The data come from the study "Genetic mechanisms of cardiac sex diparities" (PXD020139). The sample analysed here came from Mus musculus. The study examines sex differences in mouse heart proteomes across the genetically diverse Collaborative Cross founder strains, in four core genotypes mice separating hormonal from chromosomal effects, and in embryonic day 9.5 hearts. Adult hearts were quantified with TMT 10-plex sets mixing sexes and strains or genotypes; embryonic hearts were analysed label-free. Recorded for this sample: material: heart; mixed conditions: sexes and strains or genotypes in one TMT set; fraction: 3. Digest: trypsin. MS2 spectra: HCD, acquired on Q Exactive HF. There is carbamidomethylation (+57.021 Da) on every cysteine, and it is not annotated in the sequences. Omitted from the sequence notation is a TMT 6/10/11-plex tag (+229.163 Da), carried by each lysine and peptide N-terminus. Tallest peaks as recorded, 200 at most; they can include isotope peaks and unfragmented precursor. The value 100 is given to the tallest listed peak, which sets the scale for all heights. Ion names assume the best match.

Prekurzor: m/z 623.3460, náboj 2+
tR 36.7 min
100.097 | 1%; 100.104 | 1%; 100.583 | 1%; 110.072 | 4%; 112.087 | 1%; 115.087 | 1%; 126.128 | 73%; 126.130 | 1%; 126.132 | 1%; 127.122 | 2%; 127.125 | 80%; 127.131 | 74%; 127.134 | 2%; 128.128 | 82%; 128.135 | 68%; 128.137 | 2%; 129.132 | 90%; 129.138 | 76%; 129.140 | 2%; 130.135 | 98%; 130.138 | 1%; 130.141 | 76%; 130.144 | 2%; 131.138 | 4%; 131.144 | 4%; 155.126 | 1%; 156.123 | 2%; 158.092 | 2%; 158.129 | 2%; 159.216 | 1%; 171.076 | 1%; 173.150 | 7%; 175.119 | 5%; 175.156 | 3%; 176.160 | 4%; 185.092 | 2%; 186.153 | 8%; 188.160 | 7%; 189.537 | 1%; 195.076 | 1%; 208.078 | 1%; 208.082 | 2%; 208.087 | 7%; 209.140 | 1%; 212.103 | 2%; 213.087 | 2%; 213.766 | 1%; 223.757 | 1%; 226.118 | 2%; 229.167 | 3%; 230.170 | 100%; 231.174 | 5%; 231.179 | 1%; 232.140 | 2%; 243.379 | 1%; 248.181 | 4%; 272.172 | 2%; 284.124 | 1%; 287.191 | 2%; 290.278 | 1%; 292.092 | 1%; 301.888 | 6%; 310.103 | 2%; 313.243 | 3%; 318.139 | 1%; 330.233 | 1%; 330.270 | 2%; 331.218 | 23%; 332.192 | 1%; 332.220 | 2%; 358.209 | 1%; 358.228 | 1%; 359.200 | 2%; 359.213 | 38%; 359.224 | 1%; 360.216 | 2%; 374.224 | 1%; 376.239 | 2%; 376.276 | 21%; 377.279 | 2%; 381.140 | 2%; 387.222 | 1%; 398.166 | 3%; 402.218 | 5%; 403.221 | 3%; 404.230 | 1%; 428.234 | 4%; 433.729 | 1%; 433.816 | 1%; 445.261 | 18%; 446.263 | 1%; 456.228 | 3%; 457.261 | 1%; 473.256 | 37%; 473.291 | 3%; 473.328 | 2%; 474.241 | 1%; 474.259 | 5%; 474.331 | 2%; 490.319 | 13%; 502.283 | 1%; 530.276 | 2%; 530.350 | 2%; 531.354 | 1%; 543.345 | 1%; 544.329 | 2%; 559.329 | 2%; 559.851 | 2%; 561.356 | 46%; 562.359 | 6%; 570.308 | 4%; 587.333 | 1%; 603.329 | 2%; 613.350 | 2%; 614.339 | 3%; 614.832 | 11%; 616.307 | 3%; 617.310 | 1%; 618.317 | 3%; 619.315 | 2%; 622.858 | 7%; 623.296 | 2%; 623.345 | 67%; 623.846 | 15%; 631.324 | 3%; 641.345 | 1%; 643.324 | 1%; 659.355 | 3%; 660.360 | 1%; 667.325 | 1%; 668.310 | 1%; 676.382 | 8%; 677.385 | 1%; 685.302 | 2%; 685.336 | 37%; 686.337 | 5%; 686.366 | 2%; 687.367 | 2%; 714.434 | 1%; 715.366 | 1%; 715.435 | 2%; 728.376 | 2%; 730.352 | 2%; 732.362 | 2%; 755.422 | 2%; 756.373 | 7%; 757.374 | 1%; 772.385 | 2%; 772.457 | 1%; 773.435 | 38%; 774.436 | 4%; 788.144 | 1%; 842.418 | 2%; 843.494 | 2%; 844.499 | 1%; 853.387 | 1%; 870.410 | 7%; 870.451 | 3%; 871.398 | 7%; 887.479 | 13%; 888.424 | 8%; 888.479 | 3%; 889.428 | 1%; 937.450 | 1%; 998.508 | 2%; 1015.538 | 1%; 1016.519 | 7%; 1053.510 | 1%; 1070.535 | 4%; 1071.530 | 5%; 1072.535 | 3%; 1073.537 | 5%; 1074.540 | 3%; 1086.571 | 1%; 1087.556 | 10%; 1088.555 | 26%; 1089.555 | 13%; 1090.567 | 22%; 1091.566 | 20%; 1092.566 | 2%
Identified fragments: reporter (126.128) | reporter (126.130) | reporter (126.132) | reporter (127.122) | reporter (127.125) | reporter (127.131) | reporter (127.134) | reporter (128.128) | reporter (128.135) | reporter (128.137) | reporter (129.132) | reporter (129.138) | reporter (129.140) | reporter (130.135) | reporter (130.138) | reporter (130.141) | reporter (130.144) | reporter (131.138) | reporter (131.144) | internal PN(deam)-CO (185.092) | internal NP (212.103) | internal PN(deam) (213.087) | whole tag (230.170) | whole tag iso1 (231.174) | internal PN(deam)A (284.124) | a1 (331.218) | a1 iso1 (332.220) | b1 (359.213) | b1 iso1 (360.216) | y1 (376.276) | y1 iso1 (377.279) | y5++ (387.222) | internal NPN(deam)A (398.166) | a2 (445.261) | a2 iso1 (446.263) | b2-NH3 (456.228) | b2 (473.256) | y2-NH3 (473.291) | y2 (490.319) | y3-H2O (543.345) | y3-NH3 (544.329) | y3 (561.356) | y3 iso1 (562.359) | b3 (570.308) | precursor-H2O++ (614.339) | precursor-NH3++ (614.832) | precursor++ (623.345) | precursor++ iso1 (623.846) | y4-NH3 (659.355) | y4-NH3 iso1 (660.360) | b4-H2O (667.325) | b4-NH3 (668.310) | y4 (676.382) | y4 iso1 (677.385) | b4 (685.336) | b4 iso1 (686.337) | a5 (728.376) | b5 (756.373) | b5 iso1 (757.374) | y5 (773.435) | y5 iso1 (774.436) | a6 (842.418) | b6-NH3 (853.387) | b6 (870.410) | y6-NH3 (870.451) | y6 (887.479) | y6 iso1 (888.479)
Shortlist:
1) ENPN(deam)ANK [0.99]
Chemical formula: C47[13C]8H90N12[15N]2O18; Mass error: +0.6 ppm; From protein: Myosin-6 (Myh6, Q02566); Residues: 208-214; Organism: Mus musculus; Measured neutral mass: 1244.677 Da